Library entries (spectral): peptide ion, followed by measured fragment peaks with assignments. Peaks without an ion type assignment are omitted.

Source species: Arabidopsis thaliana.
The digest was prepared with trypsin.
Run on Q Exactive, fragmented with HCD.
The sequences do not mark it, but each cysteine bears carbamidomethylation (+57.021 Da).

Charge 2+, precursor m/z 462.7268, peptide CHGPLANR
133.04 [0.03] (a1); 155.08 [0.02] (int(GP)); 158.09 [0.02] (y1-NH3); 167.09 [0.02] (int(HG-CO)); 175.12 [0.15] (y1); 195.09 [0.07] (int(HG)); 268.17 [0.02] (int(GPL)); 270.10 [0.12] (a2); 272.14 [0.02] (y2-NH3); 280.09 [0.02] (b2-H2O);
298.10 [0.53] (b2); 355.12 [0.09] (b3); 360.20 [0.03] (y3); 382.71 [0.19] (y7²⁺); 454.22 [0.09] (prec-NH3²⁺); 473.29 [0.03] (y4); 570.34 [0.36] (y5); 610.33 [0.09] (y6-NH3); 627.36 [1.00] (y6)
Reliability: almost certain, 99%

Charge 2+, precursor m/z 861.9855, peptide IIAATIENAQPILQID
134.04 [0.18] (y1); 183.15 [0.78] (int(PI-CO)); 197.13 [0.38] (int(TI-H2O)); 199.18 [0.45] (a2); 211.14 [0.57] (int(PI)); 215.14 [0.13] (int(TI)); 227.17 [0.59] (b2); 242.15 [0.98] (int(LQ)); 247.13 [0.24] (y2); 298.22 [0.34] (b3);
324.23 [0.14] (int(PIL)); 339.20 [0.19] (int(QPI)); 357.18 [0.42] (y3-H2O); 375.19 [0.16] (y3); 452.29 [1.00] (b5-H2O); 470.30 [0.18] (b5); 565.37 [0.22] (b6-H2O); 698.41 [0.33] (y6); 897.50 [0.39] (b9); 1008.54 [0.19] (b10-NH3);
1025.56 [0.16] (b10)
Reliability: almost certain, 98%